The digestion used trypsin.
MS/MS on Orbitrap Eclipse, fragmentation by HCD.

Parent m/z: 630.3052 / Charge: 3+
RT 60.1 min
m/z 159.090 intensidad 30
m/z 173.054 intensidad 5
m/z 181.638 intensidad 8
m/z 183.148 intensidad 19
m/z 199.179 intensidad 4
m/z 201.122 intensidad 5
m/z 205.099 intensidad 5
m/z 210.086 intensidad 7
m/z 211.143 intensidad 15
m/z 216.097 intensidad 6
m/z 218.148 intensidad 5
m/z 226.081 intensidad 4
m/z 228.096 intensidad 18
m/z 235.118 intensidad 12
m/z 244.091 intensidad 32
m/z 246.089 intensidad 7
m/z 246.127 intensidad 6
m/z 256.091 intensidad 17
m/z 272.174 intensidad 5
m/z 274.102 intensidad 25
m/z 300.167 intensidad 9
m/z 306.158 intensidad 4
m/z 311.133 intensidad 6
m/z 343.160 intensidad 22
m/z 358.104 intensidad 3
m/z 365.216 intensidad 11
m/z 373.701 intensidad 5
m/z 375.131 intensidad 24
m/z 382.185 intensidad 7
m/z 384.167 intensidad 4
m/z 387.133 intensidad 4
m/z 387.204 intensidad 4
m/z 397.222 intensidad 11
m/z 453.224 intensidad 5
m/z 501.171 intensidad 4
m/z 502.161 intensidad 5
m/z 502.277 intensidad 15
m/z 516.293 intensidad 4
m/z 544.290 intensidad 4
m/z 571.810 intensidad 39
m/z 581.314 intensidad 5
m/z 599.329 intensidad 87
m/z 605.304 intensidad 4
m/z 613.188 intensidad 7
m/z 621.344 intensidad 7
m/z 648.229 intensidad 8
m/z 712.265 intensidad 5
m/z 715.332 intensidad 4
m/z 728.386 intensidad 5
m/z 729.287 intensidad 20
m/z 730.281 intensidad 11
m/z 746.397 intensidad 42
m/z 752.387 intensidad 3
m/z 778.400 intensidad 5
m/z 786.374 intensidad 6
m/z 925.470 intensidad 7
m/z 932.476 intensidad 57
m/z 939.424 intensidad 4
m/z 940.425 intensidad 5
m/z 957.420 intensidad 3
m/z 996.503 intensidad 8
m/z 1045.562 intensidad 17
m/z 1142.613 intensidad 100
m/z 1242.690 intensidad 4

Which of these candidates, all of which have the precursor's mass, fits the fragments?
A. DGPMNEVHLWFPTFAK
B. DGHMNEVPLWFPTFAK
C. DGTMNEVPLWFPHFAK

Answer: C
Matched fragment ions of the b and y series: 3 for A, 3 for B and 15 for C.

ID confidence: 99%
Matched peaks:
218.15,y(2)
365.22,y(3)
502.28,y(4)
599.33,y(5)
300.17,y(5)²⁺
746.40,y(6)
373.70,y(6)²⁺
932.48,y(7)
1045.56,y(8)
1142.61,y(9)
571.81,y(9)²⁺
621.34,y(10)²⁺
173.05,b(2)
274.10,b(3)
648.23,b(6)
201.12,y(2)-NH3
256.09,b(3)-H2O
387.13,b(4)-H2O
501.17,b(5)-H2O
502.16,b(5)-NH3
729.29,b(7)-H2O
939.42,b(9)-H2O
183.15,int PL-CO
211.14,int PL
216.10,int NE-CO
226.08,int NE-H2O
235.12,int PH
244.09,int NE
246.09,int MN
343.16,int NEV
375.13,int MNE
382.19,int FPH
397.22,int PLW
453.22,int PHFA
544.29,int PLWF
778.40,int PLWFPH
159.09,immonium W
940.43,b(9)-H2O 13C